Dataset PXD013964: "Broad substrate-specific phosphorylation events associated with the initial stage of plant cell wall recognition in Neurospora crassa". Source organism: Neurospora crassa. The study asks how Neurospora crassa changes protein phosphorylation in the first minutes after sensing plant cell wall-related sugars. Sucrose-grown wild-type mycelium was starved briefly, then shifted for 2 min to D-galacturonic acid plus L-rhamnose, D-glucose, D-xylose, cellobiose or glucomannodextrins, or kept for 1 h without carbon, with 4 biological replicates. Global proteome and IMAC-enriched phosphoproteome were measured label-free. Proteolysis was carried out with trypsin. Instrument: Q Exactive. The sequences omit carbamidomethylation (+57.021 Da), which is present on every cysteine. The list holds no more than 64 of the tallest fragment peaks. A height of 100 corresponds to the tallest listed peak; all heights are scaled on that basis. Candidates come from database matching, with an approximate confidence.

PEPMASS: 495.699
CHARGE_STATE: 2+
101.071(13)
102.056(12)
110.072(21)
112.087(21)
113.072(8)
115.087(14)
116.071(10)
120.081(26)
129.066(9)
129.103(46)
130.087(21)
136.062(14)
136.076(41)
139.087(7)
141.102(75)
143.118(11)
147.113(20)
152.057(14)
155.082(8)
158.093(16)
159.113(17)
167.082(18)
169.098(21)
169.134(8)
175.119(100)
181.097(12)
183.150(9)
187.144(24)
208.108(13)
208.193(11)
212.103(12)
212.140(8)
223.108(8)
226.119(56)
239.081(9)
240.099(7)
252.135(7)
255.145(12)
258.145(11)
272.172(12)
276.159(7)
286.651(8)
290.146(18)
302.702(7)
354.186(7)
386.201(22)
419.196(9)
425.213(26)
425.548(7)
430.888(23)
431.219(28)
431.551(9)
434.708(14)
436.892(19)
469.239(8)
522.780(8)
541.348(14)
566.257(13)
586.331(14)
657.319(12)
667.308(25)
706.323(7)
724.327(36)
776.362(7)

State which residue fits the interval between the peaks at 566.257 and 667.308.
The gap amounts to 101.051; the matching residue is threonine (T) at residue mass 101.048.

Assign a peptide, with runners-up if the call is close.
{"S[Phospho]VGTFEDR": 0.99}

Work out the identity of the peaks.
E immonium = 102.056; R-NH3 immonium = 112.087; F immonium = 120.081; y1-NH3 = 158.093; b2-H3PO4 = 169.098; y1 = 175.119; b3-H3PO4 = 226.119; a2 = 239.081; int(VGT) = 258.145; y2 = 290.146; y4 = 566.257; y5 = 667.308; y6-H2O = 706.323; y6 = 724.327